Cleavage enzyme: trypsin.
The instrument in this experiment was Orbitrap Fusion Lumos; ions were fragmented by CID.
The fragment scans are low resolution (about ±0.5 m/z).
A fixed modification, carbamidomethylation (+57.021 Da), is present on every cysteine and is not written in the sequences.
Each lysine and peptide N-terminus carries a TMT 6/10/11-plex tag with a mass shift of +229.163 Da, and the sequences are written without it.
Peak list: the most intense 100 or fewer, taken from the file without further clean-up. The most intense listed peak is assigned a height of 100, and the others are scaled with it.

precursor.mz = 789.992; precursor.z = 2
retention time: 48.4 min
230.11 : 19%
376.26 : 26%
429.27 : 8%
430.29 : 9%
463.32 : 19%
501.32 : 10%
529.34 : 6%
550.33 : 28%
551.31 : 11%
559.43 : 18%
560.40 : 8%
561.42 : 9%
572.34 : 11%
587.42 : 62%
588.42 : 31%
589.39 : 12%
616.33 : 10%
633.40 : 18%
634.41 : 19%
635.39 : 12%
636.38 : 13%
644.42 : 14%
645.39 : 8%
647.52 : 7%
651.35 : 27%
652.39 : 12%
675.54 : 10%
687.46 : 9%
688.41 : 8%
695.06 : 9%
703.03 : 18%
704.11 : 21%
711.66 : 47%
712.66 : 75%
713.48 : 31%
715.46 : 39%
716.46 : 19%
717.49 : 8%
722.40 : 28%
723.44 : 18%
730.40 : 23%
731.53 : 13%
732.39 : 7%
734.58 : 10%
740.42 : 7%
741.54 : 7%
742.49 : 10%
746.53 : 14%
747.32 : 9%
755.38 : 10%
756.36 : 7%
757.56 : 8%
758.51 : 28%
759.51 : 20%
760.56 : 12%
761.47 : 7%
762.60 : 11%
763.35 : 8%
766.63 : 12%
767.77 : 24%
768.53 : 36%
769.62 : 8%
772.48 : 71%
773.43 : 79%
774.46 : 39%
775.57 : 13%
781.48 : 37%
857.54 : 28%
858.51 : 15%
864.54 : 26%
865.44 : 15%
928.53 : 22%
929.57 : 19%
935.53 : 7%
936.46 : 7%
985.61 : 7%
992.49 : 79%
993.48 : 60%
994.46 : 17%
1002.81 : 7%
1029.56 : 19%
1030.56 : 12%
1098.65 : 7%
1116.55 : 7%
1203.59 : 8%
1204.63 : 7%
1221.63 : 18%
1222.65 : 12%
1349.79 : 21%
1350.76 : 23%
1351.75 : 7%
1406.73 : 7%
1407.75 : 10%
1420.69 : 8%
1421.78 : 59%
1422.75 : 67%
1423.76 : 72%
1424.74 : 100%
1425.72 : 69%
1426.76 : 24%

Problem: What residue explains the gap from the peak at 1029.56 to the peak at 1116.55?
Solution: Gap: 86.99 | Match: serine (S) | Residue mass: 87.03

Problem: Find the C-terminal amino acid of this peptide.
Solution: It is lysine (K).

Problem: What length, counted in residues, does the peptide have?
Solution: 10 residues.

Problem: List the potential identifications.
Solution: KGAAAATSSK
Confidence in the match: 99%
Lower-ranked matches: nothing close

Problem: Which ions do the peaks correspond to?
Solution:
376.26 y1
463.32 y2
550.33 y3
551.31 y3 M+1
559.43 a1
587.42 b1
588.42 b1 M+1
633.40 y4-18
644.42 b2
651.35 y4
652.39 y4 M+1
687.46 a3
715.46 b3
716.46 b3 M+1
722.40 y5
758.51 a4
768.53 b4-18
857.54 b5
858.51 b5 M+1
864.54 y7
865.44 y7 M+1
928.53 b6
935.53 y8
992.49 y9
993.48 y9 M+1
1029.56 b7
1030.56 b7 M+1
1098.65 b8-18
1116.55 b8
1203.59 b9
1204.63 b9 M+1

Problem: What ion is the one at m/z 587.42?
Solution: The signal at m/z 587.42 corresponds to b1, namely the first residue (K), charge 1+.

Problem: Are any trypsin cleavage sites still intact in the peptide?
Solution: Number missed: 1, directly after K1.

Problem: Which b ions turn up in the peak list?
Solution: b1, b2, b3, b5, b6, b7, b8 and b9.

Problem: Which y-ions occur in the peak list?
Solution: y1, y2, y3, y4, y5, y7, y8 and y9.